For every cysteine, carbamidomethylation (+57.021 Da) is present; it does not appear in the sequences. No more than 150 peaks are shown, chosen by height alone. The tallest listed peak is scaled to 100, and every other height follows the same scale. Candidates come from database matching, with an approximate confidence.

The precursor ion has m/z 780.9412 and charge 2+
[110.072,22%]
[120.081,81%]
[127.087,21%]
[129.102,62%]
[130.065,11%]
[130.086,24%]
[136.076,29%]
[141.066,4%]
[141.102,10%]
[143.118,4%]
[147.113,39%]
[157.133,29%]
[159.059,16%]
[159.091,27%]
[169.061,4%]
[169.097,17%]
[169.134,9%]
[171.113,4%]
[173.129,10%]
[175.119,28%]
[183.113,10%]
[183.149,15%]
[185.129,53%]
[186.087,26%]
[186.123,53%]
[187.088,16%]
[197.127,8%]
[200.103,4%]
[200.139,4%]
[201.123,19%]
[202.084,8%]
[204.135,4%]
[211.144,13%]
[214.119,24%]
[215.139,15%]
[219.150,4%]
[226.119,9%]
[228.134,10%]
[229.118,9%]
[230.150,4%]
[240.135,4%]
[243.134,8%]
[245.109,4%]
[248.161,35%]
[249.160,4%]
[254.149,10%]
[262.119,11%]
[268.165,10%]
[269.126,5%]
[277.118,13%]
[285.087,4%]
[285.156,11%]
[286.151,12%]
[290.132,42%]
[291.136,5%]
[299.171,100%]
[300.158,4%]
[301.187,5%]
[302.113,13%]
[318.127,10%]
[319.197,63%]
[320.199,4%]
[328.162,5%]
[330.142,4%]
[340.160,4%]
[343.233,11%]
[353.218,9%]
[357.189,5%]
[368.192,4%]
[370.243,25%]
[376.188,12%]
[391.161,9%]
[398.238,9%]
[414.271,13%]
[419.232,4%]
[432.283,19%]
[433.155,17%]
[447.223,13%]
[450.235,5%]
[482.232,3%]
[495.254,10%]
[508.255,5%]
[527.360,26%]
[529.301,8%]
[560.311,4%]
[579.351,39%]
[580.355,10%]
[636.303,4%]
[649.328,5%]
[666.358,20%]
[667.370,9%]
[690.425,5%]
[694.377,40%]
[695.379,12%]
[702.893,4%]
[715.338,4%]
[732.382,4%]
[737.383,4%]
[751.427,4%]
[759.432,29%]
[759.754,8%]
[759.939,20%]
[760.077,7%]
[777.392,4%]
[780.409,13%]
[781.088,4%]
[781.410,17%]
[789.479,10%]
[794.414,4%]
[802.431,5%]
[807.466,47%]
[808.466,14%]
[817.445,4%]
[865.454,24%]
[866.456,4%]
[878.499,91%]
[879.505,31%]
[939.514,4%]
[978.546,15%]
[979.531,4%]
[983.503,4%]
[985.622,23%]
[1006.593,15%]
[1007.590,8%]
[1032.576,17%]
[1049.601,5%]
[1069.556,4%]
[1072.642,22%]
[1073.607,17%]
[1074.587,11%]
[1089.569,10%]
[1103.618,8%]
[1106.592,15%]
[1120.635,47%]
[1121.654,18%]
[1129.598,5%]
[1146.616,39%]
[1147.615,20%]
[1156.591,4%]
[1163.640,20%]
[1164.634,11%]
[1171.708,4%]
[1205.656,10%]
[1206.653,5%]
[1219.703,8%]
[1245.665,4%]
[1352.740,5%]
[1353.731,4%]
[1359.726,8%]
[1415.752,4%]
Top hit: IANVNK[+43.0058]ALDFIATK
Reliability: fairly confident
Elemental formula: C70H117N19O21
Monoisotopic mass: 1559.8671 Da
Mass error: +0.5 ppm
Backbone bonds with an ion: 12 of 13
Protein: F-actin cross-linking protein (DPMN_090261, A0A9D4KXE1)
Position in protein: 89-102
Order not fixed by the main ion series: I1-A2
Peak identities:
y1	147.113
y2	248.161
y3	319.197
y4	432.283
y5	579.351
y6	694.377
y7	807.466
y8	878.499
y9	1049.601
y10	1163.640
b2	185.129
b3	299.171
b4	398.238
b10	1129.598
y1-H2O	129.102
y1-NH3	130.086
y2-H2O	230.150
y3-H2O	301.187
y4-H2O	414.271
y9-NH3	1032.576
y10-NH3	1146.616
y12-NH3	1359.726
b5-NH3	495.254
b6-NH3	666.358
a2	157.133
a4	370.243
AN internal	186.087
NV-CO internal	186.123
LD-CO internal	201.123
NV internal	214.119
LD internal	229.118
ANV internal	285.156
NK[+43.0058] internal	286.151
ALD internal	300.158
NVN internal	328.162
NK[+43.0058]A internal	357.189
LDF internal	376.188
ALDF internal	447.223
immonium F	120.081
y3 M+1	320.199
y5 M+1	580.355
y6 M+1	695.379
y7 M+1	808.466
y8 M+1	879.505
y10-NH3 M+1	1147.615
y10 M+1	1164.634

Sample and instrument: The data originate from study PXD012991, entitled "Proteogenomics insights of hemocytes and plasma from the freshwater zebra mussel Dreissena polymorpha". Organism(s): Dreissena polymorpha. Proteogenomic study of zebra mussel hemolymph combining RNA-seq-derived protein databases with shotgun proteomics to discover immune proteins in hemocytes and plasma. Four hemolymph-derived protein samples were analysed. Enzyme: trypsin. Analysis was carried out on Q Exactive.